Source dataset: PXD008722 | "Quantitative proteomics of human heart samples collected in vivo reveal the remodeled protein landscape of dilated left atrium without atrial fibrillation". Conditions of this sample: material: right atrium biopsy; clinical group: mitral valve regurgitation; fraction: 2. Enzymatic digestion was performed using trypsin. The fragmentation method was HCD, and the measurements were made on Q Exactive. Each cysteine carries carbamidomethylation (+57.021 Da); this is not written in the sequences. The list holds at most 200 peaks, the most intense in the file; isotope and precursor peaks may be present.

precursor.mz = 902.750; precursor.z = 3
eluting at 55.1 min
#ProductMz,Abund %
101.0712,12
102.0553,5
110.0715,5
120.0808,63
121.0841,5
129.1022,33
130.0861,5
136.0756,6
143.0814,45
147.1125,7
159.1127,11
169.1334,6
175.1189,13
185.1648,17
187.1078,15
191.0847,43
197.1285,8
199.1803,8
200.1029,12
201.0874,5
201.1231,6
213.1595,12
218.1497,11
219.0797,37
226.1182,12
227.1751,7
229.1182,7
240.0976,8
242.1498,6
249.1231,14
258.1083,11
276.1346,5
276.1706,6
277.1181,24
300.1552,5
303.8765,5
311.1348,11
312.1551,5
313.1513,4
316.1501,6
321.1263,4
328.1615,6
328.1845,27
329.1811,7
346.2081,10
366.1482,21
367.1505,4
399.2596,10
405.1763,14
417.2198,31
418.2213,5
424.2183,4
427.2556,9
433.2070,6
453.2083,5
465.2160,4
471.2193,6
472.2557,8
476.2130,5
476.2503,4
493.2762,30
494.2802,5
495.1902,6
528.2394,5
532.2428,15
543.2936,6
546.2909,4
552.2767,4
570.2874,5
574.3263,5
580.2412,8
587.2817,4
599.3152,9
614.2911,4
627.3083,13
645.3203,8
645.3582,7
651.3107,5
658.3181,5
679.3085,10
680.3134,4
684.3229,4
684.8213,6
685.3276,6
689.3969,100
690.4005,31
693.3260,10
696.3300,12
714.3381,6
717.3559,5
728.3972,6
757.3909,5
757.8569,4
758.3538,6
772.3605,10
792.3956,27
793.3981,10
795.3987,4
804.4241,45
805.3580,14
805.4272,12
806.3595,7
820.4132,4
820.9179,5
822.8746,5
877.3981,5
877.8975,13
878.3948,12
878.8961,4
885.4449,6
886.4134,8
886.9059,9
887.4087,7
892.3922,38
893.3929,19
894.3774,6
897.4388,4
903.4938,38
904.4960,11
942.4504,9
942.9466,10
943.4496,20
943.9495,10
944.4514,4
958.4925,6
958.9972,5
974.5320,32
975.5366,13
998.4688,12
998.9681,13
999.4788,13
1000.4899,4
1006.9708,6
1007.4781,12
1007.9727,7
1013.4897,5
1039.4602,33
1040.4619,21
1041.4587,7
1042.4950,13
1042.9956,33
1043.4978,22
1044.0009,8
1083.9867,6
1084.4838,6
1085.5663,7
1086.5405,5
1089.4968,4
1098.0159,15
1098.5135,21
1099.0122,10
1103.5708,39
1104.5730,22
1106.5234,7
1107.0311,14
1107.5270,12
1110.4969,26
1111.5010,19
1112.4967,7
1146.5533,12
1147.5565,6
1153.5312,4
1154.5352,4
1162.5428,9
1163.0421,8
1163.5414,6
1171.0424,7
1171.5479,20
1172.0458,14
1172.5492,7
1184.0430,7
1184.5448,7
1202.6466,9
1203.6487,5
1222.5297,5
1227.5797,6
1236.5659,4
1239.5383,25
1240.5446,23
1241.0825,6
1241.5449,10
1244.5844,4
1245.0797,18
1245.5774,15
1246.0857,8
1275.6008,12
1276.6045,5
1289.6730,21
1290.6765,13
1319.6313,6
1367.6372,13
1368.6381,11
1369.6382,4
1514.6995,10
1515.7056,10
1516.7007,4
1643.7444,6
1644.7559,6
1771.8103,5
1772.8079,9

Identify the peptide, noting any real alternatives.
SMFEQAQIQEFKEAFSCIDQNR 99%

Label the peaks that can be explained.
101.0712 Q immonium, 102.0553 E immonium, 120.0808 F immonium, 121.0841 F immonium isotope, 175.1189 y1, 191.0847 a2, 219.0797 b2, 328.1615 QAQ internal, 329.1811 KEA internal, 366.1482 b3, 367.1505 b3 isotope, 405.1763 FEQ internal, 417.2198 y3, 418.2213 y3 isotope, 471.2193 IDQN internal, 476.2130 FEQA internal, 476.2503 FKEA internal, 495.1902 b4, 532.2428 y4, 684.3229 y11++, 684.8213 y11++ isotope, 685.3276 y11++ 2nd isotope, 757.8569 y12++, 758.3538 y12++ isotope, 805.3580 y6, 806.3595 y6 isotope, 877.3981 y14-H2O++, 877.8975 y14-NH3++, 878.3948 y14-NH3++ isotope, 878.8961 y14-NH3++ 2nd isotope, 886.4134 y14++, 892.3922 y7, 893.3929 y7 isotope, 998.4688 y16-NH3++, 998.9681 y16-NH3++ isotope, 1006.9708 y16++, 1007.4781 y16++ isotope, 1007.9727 y16++ 2nd isotope, 1039.4602 y8, 1040.4619 y8 isotope, 1041.4587 y8 2nd isotope, 1042.4950 y17++, 1098.0159 y18-NH3++, 1098.5135 y18-NH3++ isotope, 1099.0122 y18-NH3++ 2nd isotope, 1106.5234 y18++, 1107.0311 y18++ isotope, 1107.5270 y18++ 2nd isotope, 1110.4969 y9, 1111.5010 y9 isotope, 1112.4967 y9 2nd isotope, 1162.5428 y19-NH3++, 1163.0421 y19-NH3++ isotope, 1163.5414 y19-NH3++ 2nd isotope, 1171.0424 y19++, 1239.5383 y10, 1240.5446 y10 isotope, 1241.5449 y10 2nd isotope, 1244.5844 y20++, 1367.6372 y11, 1368.6381 y11 isotope, 1369.6382 y11 2nd isotope, 1514.6995 y12, 1515.7056 y12 isotope, 1516.7007 y12 2nd isotope, 1643.7444 y13, 1644.7559 y13 isotope, 1771.8103 y14, 1772.8079 y14 isotope

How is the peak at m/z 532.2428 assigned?
The identity of the m/z 532.2428 peak is y4: the last 4 residues (DQNR), charge 1+.

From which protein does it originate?
Myosin regulatory light chain 2, atrial isoform (MYL7, Q01449), residues 27 to 48.

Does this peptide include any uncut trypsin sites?
The chain stayed uncut after K12, which makes 1.

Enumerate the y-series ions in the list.
y1, y3, y4, y6, y7, y8, y9, y10, y11, y12, y13, y14, y16, y17, y18, y19 and y20.